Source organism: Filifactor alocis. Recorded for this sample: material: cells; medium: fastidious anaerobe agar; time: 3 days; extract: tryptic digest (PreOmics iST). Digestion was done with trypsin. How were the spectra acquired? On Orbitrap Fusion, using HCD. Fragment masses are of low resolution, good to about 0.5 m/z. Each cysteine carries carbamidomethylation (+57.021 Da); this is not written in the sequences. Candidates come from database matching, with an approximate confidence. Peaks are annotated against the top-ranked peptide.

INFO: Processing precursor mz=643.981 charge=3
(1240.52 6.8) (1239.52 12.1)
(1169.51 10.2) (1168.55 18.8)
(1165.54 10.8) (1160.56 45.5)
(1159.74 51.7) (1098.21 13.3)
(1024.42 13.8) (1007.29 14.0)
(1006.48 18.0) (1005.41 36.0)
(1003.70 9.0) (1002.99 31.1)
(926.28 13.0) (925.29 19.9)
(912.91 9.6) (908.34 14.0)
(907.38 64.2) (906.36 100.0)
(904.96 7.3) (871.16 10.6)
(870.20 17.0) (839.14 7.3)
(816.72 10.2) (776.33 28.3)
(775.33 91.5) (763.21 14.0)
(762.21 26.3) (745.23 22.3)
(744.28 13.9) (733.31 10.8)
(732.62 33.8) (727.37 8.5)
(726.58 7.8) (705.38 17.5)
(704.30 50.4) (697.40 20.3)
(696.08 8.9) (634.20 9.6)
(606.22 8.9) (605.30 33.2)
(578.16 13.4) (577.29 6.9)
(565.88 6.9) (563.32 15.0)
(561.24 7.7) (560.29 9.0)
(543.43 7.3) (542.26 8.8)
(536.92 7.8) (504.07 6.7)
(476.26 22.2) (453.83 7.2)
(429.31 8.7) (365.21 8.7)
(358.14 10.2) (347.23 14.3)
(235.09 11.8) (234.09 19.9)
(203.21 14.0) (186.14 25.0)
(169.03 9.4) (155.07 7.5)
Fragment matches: y2 +SK = 234.09; y3 +L = 347.23; y4 +E = 476.26; y5 +E = 605.30; y6 +V = 704.30; y7 +A = 775.33; y8 +M = 906.36; y8²⁺ = 453.83; y9 +V = 1005.41; y10 +Y = 1168.55; y11 +A = 1239.52; b2 +GQ = 186.14; b8 = 762.21; b9 +Y = 925.29; b10 +V = 1024.42; b2-NH3 = 169.03; b8-H2O = 744.28; b8-NH3 = 745.23; b6 or b11²⁺ = 578.16; y5 iso1 = 606.22; y6 iso1 = 705.38; b8 iso1 = 763.21; y7 iso1 = 776.33; y8 iso1 = 907.38; b9 iso1 = 926.28; y9 iso1 = 1006.48; y10 iso1 = 1169.51; y11 iso1 = 1240.52
Best match: GQGGDYLAYVMAVEELSK
Probability: 0.99
Elemental formula: C85H132N20O29S
Share of listed intensity explained: 60%
Cleavages seen: 11 of 17
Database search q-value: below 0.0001
Taxon: Filifactor alocis